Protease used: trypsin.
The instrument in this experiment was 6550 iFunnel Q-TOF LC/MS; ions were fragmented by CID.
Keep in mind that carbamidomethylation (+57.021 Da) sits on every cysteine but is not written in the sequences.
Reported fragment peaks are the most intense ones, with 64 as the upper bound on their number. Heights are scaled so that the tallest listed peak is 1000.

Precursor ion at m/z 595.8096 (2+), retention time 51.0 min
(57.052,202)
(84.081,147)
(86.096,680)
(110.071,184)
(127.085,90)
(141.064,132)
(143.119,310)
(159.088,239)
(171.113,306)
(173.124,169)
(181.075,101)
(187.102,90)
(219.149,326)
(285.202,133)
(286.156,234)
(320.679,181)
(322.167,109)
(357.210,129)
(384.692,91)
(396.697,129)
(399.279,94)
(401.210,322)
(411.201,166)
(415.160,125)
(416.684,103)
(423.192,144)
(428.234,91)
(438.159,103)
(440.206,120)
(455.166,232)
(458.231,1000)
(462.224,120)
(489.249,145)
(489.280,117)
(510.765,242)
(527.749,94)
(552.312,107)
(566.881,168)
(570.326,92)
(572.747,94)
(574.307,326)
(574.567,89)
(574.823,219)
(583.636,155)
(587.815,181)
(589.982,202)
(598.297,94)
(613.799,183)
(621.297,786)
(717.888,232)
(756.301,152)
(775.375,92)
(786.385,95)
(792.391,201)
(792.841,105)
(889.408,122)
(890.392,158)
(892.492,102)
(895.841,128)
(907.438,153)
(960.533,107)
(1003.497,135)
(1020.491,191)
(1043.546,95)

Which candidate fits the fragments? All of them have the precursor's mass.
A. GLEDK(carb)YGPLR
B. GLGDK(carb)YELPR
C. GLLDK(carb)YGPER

Pick C, GLLDK(carb)YGPER. Count of matched b and y ions: 3 for A, 3 for B and 10 for C.

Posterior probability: 90%
What each peak is: y3 +PER at 401.210, y4 +G at 458.231, y5 +Y at 621.297, y6 +K(carb) at 792.391, y6(2+) at 396.697, y7 +D at 907.438, y8 +L at 1020.491, y8(2+) at 510.765, b2 +GL at 171.113, b5 +LDK(carb) at 570.326, y2-H2O at 286.156, y6-NH3 at 775.375, y7-H2O at 889.408, y7-NH3 at 890.392, y8-NH3 at 1003.497, b5-H2O at 552.312, a2 at 143.119, L/I immonium at 86.096